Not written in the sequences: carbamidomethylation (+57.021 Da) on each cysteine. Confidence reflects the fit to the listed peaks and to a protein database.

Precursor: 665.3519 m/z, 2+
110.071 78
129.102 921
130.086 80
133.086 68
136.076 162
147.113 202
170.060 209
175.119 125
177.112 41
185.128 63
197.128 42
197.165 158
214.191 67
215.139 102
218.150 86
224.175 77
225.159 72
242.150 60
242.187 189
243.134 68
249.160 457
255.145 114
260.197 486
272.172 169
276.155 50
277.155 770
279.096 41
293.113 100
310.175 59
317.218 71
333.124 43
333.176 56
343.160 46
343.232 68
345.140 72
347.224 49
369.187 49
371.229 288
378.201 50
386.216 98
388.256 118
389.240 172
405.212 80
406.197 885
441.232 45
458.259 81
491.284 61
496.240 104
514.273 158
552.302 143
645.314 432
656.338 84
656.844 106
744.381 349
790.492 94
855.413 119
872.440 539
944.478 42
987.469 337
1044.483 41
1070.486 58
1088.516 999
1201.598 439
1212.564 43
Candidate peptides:
#1 KLTDQVMQNPR (99%)
Mass error: +1.6 ppm
Explained intensity: 43%
Backbone bonds with an ion: 10 of 10
Protein: Nucleosome assembly protein 1-like 4 (NAP1L4, Q99733)
Protein positions: 26-36
Fragment matches:
y1: 175.119
y2: 272.172
y3: 386.216
y4: 514.273
y5: 645.314
y6: 744.381
y7: 872.440
y8: 987.469
y9: 1088.516
y10: 1201.598
b2: 242.187
b3: 343.232
b4: 458.259
b8: 944.478
y2-17: 255.145
y3-17: 369.187
y7-17: 855.413
b2-18: 224.175
b2-17: 225.159
b4-17: 441.232
a2: 214.191
parent-17^2+: 656.844
int. LT-18: 197.128
int. LT: 215.139
int. DQV: 343.160
int. TDQ: 345.140

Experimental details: Species of origin: Homo sapiens. Sample conditions: clinical group: histologically normal; time: adult; material: retina; extract: basic reversed-phase peptide fractionation; method: basic reversed-phase fractionation, LTQ Orbitrap Elite; fraction: 03. Peptides were fragmented with HCD.